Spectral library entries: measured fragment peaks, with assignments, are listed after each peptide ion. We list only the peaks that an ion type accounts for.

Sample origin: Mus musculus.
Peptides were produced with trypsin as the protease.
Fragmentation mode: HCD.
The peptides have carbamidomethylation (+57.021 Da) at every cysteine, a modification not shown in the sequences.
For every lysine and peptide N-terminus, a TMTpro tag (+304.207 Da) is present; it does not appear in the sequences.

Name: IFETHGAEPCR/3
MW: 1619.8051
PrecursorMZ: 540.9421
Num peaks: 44
120.081 7 F immonium
158.092 3 y1-NH3+
167.093 2 int HG-CO
175.119 9 y1+
195.088 5 int HG
211.119 3 int TH-CO
239.114 7 int TH
258.091 1 int PC
277.118 1 int FE
305.214 5 cleaved tag
390.304 3 a1+
395.167 2 int HGAE
404.679 1 y7-H2O++
413.685 32 y7++
415.176 8 y3-NH3+
418.299 14 b1+
432.202 27 y3+
455.203 1 y8-H2O++
457.758 4 b5-H2O++
464.209 14 y8++
466.763 11 b5++
486.269 3 b6-H2O++
495.273 11 b6++
530.792 8 b7++
534.939 9 prec-H2O+++
543.235 2 y4-H2O+
561.245 9 y4+
565.367 12 b2+
586.308 2 b8-H2O++
595.312 12 b8++
602.264 4 y10++
632.281 18 y5+
666.415 4 a3+
672.277 1 y6-NH3+
689.303 100 y6+
694.410 37 b3+
723.850 2 b10++
767.464 5 a4+
777.447 13 b4-H2O+
795.458 43 b4+
826.362 18 y7+
927.409 8 y8+
1056.452 4 y9+
1203.520 9 y10+
Est. probability: 99%